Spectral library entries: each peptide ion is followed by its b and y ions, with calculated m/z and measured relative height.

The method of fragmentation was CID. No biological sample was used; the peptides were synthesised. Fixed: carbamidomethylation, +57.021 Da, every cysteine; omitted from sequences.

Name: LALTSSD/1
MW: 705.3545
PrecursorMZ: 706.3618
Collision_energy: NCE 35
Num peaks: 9
221.077 18 y2
298.213 19 b3
308.109 8 y3
399.260 96 b4
409.157 99 y4
486.292 97 b5
522.241 100 y5
573.324 81 b6
593.278 8 y6

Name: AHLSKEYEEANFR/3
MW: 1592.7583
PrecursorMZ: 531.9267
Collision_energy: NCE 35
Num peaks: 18
175.119 1 y1
209.103 19 b2
322.187 10 y2
409.219 1 b4
415.214 3 b7^2
436.230 5 y3
464.712 1 y7^2
479.735 2 b8^2
507.267 10 y4
544.256 2 b9^2
579.775 3 b10^2
593.280 7 y9^2
636.310 25 y5
666.357 2 b6
693.338 100 y11^2
765.353 5 y6
928.416 3 y7
1057.458 2 y8

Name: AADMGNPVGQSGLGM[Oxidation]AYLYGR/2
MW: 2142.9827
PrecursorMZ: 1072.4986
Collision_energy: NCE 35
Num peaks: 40
389.149 1 b4
395.204 22 y3
446.170 2 b5
508.288 34 y4
560.213 18 b6
657.266 2 b7
671.351 25 y5
694.835 1 y13^2
742.388 26 y6
744.369 3 y14^2
756.334 27 b8
792.896 35 y15^2
813.356 9 b9
849.917 13 y16^2
878.428 13 y17^2
889.424 10 y7
941.415 27 b10
943.948 11 y18^2
946.445 62 y8
1001.461 15 y19^2
1028.447 25 b11
1036.980 5 y20^2
1059.529 8 y9
1085.468 3 b12
1116.551 48 y10
1198.552 24 b13
1203.583 74 y11
1255.574 5 b14
1331.641 20 y12
1388.663 100 y13
1402.609 9 b15
1473.646 8 b16
1487.731 5 y14
1584.784 83 y15
1636.709 13 b17
1698.827 3 y16
1749.793 14 b18
1755.848 3 y17
1912.857 14 b19
1969.878 3 b20